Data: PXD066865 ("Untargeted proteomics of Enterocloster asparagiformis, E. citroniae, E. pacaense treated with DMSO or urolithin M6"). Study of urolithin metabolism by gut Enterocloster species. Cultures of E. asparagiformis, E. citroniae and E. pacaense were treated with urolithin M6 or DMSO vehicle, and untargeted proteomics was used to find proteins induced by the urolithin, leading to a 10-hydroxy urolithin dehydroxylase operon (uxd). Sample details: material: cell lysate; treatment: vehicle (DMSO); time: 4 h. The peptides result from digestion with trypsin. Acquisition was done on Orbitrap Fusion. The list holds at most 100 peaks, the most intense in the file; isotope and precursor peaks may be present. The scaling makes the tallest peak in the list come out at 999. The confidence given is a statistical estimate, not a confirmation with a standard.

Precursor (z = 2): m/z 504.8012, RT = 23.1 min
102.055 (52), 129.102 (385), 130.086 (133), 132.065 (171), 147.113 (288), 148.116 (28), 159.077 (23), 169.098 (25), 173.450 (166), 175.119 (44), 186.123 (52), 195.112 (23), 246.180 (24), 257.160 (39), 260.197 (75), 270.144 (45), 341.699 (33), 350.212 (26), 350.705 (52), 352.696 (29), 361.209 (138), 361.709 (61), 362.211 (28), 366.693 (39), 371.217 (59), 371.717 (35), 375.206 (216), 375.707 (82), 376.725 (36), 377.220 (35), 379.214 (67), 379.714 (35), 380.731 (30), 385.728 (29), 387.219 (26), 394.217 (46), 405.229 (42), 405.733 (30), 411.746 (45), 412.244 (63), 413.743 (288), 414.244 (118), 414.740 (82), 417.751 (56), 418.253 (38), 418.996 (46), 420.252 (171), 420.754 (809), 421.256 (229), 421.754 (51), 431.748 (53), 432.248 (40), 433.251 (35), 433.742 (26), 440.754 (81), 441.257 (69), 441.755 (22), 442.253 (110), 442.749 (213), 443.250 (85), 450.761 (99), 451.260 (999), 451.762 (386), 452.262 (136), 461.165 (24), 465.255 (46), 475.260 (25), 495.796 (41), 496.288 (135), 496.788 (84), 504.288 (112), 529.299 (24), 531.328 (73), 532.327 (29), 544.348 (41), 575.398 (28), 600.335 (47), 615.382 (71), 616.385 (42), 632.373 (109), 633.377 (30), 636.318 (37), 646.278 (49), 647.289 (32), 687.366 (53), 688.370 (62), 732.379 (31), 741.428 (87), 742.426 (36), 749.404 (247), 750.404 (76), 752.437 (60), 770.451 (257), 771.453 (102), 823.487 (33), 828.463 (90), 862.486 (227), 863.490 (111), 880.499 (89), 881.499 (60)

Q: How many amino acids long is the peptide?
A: The peptide is 10 residues long.

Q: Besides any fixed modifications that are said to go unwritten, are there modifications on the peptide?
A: Negative.

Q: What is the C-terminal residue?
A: Lysine, i.e. K.

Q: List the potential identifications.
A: KGAHAGNLIK (prob. 0.99)

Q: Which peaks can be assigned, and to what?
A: y1-H2O = 129.10, y1-NH3 = 130.09, y1 = 147.11, y1 iso1 = 148.12, b2-NH3 = 169.10, b2 = 186.12, b3 = 257.16, y2 = 260.20, b8-NH3 2+ = 366.69, b8 2+ = 375.21, b8 2+ iso1 = 375.71, y7 2+ = 376.73, b4 = 394.22, y8 2+ = 412.24, b9 2+ = 431.75, b9 2+ iso1 = 432.25, y9 2+ = 440.75, y9 2+ iso1 = 441.26, y9 2+ iso2 = 441.76, b5 = 465.26, p-H2O 2+ = 495.80, p-NH3 2+ = 496.29, p-NH3 2+ iso1 = 496.79, y5 = 544.35, y6 = 615.38, y6 iso1 = 616.39, b7 = 636.32, b8-NH3 = 732.38, b8 = 749.40, b8 iso1 = 750.40, y7 = 752.44, y8 = 823.49, b9 = 862.49, b9 iso1 = 863.49, y9 = 880.50, y9 iso1 = 881.50